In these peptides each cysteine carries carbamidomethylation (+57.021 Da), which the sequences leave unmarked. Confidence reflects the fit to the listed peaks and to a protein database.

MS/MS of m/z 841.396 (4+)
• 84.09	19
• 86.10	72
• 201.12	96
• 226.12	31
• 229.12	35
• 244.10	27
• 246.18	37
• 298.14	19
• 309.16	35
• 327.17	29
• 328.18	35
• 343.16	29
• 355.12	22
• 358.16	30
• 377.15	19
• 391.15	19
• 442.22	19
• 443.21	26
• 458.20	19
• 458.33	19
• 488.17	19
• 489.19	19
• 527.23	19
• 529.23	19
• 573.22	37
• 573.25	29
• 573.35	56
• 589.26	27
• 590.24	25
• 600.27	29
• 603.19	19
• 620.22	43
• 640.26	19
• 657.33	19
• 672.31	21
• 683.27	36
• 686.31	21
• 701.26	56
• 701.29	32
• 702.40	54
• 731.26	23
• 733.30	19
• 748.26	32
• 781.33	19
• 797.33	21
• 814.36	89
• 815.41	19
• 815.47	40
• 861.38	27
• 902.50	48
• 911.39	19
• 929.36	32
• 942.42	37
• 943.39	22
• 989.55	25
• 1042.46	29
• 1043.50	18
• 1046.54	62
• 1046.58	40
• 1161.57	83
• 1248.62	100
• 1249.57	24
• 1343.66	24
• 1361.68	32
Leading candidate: DLPQTMDQIQDQFNDLVISDGSSLEDLVVK
Match probability: 90%
Modified residues: none
Molecular formula: C144H232N36O54S
Theoretical neutral mass: 3361.6235 Da
Intensity explained: 37%
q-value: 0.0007
Protein match: Polyadenylate-binding protein-interacting protein 2 (PAIP2, Q9BPZ3)
Order not fixed by the main ion series: D1-L2, P3-M6, D7-I18, S19-D20, L27-V28, V29-K30
Fragment annotation: imm(L/I) = 86.10; a2 = 201.12; b2 = 229.12; y2 = 246.18; internal DLV = 328.18; internal NDL = 343.16; internal FND = 377.15; y4 = 458.33; y5 = 573.35; b6 = 686.31; internal PQTMDQ = 701.29; y6 = 702.40; y7 = 815.47; y8 = 902.50; b8-H2O = 911.39; y9 = 989.55; y10 = 1046.58; y12 = 1248.62

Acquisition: Species of origin: Homo sapiens. Tryptic digest of 4 µg cell lysate injected directly onto a 2 m, 100 µm i.d. monolithic silica C18 capillary column; 8 h gradient at 500 nL/min; TripleTOF 5600. Protease for the digest: trypsin. Spectra were acquired on TripleTOF 5600.